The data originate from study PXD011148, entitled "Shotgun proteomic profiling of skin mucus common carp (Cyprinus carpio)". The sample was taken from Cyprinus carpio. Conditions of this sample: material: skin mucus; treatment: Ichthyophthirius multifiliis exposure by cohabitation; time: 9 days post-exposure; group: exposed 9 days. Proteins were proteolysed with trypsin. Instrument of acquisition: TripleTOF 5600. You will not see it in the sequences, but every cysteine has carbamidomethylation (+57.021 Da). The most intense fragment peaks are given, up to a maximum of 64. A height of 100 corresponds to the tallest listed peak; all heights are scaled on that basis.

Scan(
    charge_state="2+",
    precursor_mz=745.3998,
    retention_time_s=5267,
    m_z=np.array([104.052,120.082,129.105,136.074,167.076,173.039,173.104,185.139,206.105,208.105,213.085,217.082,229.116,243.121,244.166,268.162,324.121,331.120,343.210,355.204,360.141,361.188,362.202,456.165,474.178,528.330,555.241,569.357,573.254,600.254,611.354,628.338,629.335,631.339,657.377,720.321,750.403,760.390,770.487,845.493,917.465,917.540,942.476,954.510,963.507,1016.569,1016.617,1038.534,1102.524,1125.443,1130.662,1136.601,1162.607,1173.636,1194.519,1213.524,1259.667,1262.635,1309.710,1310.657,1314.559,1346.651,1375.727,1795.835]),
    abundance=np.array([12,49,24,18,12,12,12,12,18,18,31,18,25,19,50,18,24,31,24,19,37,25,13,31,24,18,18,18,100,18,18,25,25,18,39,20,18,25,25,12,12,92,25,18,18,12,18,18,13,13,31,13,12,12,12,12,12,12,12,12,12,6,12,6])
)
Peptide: (+42.01)-TSENVFLTALQPK
Certainty: fairly confident, 90%
Mods: acetylation on the N-terminus; Molecular formula: C67H108N16O22; Calculated mass: 1488.7824 Da; Share of listed intensity explained: 36%; Cleavages seen: 5 of 12; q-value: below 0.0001; Precursor neutral mass: 1488.785 Da; Stretches of unproven order: T1-E3, L7-Q11, P12-K13
Peak assignments:
b5	573.254
y8	917.540
y2	244.166
Imm-F	120.082
b3	360.141
y10	1130.662
b2-18	213.085
y7	770.487
internal NVF	361.188
b6	720.321
y9	1016.617
b5-18	555.241